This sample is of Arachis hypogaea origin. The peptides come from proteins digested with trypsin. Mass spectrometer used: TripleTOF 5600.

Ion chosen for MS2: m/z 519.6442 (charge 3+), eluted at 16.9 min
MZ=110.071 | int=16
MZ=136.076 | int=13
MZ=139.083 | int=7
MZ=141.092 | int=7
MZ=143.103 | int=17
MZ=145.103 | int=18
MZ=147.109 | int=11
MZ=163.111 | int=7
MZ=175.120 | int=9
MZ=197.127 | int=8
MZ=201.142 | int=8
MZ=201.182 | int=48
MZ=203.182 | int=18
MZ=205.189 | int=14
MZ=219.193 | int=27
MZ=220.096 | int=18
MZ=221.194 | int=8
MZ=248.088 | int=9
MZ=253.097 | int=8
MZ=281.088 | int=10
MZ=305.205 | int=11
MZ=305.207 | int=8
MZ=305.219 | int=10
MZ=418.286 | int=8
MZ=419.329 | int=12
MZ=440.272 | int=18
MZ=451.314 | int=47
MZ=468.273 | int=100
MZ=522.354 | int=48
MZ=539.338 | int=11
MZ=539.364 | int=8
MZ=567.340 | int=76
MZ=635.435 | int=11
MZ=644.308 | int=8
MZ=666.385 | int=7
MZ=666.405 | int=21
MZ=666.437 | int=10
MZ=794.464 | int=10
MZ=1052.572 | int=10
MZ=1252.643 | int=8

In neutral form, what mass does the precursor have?
1555.911 Da, i.e. (m/z − 1.00728) × 3.

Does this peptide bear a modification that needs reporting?
Yes, this peptide has an iTRAQ 8-plex tag on the N-terminus and an iTRAQ 8-plex tag on K8.

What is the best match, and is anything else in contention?
[iTRAQ8plex]-YVVQQLAK[iTRAQ8plex]
Match confidence: 99%
Not ruled out: none

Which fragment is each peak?
451.314 y1 +K[iTRAQ8plex] | 522.354 y2 +A | 635.435 y3 +L | 468.273 b1 +[iTRAQ8plex]-Y | 567.340 b2 +V | 666.405 b3 +V | 794.464 b4 +Q | 136.076 imm(Y)

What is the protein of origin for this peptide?
NAD-dependent epimerase/dehydratase domain-containing protein (Ahy_B02g058827, A0A445AFH3), residues 78 to 85.

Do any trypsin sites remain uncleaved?
No missed cleavages.

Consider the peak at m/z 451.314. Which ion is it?
m/z 451.314 represents y1, namely the last residue (K), charge 1+.